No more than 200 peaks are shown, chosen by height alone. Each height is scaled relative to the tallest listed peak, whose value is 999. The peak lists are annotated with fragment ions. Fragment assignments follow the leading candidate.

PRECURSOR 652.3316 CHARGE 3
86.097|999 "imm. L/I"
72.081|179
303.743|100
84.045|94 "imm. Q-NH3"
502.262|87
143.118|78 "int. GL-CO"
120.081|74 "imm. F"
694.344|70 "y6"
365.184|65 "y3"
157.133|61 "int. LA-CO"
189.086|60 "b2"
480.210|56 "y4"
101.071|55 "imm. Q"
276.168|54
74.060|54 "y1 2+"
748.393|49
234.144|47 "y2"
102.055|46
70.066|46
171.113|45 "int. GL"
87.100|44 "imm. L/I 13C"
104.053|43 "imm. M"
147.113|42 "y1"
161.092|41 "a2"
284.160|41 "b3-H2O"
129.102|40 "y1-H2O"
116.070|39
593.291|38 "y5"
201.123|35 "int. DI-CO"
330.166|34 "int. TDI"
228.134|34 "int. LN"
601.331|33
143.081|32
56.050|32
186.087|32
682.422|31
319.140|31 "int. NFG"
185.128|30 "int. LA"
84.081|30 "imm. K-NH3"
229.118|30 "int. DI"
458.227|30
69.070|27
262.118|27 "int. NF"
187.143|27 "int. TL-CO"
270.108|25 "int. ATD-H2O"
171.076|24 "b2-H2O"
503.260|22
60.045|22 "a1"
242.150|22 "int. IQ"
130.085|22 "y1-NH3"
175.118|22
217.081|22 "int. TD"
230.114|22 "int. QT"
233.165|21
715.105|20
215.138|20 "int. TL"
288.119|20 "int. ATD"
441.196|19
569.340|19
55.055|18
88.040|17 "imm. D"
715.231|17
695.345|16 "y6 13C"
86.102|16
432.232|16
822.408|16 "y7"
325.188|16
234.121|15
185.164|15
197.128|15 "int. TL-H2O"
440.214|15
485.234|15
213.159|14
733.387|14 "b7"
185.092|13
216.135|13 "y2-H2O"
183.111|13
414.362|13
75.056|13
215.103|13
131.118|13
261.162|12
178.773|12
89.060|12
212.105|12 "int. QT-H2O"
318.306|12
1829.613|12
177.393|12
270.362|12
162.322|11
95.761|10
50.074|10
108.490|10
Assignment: STLNFGLATDIQTLDMSK (prob. 0.99)
Molecular formula: C84H139N21O30S; Monoisotopic mass: 1953.9717 Da; Precursor mass error: +0.6 ppm; Cleavages seen: 9 of 17; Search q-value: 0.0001; Measured neutral mass: 1953.973 Da; Order not fixed by the main ion series: S1-T2, L3-L7, A8-I11
Looks chimeric with: RLGELLGQEVIFVPETR [z=3] - y1 175.118, y2 276.168, y4 502.262, b5 569.340, y5 601.331, b6 682.422, y6 748.393

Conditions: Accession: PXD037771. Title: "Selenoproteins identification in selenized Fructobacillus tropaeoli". Sample origin: Fructobacillus tropaeoli. The sample: strain: CRL 2034; material: cell-free extract; medium: MRSf; time: 24 h growth; extract: size-exclusion chromatography selenium peak fraction, trypsin digest. The digestion used trypsin. Setup: Q Exactive HF, HCD.